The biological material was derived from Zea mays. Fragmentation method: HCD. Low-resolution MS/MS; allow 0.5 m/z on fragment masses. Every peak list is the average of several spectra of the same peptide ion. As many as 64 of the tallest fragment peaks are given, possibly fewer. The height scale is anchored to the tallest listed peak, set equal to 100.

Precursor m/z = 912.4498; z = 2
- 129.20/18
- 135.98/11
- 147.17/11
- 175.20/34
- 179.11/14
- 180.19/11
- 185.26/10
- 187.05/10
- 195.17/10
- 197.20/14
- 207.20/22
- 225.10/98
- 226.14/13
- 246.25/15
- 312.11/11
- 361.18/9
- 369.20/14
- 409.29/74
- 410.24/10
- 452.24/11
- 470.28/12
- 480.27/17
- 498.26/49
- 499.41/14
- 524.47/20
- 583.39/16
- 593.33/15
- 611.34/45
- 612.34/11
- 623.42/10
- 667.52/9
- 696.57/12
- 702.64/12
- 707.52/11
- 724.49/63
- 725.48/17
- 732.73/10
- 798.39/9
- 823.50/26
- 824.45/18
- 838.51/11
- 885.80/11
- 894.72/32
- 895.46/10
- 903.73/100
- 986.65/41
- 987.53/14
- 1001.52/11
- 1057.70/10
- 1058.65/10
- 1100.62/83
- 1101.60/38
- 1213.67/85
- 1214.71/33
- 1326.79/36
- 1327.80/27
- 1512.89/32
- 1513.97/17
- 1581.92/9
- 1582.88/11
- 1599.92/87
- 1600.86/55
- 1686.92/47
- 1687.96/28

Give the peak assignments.
175.20  y1+ +R
409.29  y3+ +AY
524.47  y4+ +D
623.42  y5+ +V
823.50  y7+ +VT
986.65  y8+ +Y
1100.62  y9+ +N
1213.67  y10+ +I
1326.79  y11+ +I
1512.89  y13+ +GE
1599.92  y14+ +S
1686.92  y15+ +S
225.10  b2+ +HS
312.11  b3+ +S
369.20  b4+ +G
498.26  b5+ +E
611.34  b6+ +I
838.51  b8+ +IN
1001.52  b9+ +Y
1581.92  y14-H2O+
1582.88  y14-NH3+
207.20  b2-H2O+
480.27  b5-H2O+
593.33  b6-H2O+
197.20  a2+
470.28  a5+
583.39  a6+
724.49  y6+ or b7+
903.73  p-H2O++
410.24  y3+ 13C
499.41  b5+ 13C
612.34  b6+ 13C
987.53  y8+ 13C
1101.60  y9+ 13C
1214.71  y10+ 13C
1327.80  y11+ 13C
1513.97  y13+ 13C
1600.86  y14+ 13C
1687.96  y15+ 13C

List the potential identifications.
HSSGEIINYVTVDAYR
Assignment confidence: 99%

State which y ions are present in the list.
y1, y3, y4, y5, y7, y8, y9, y10, y11, y13, y14 and y15.

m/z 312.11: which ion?
The peak at m/z 312.11 comes from b3+, that is, the first 3 residues (HSS), charge 1+.

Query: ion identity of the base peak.
m/z 903.73 = p-H2O++; the whole peptide after loss of water.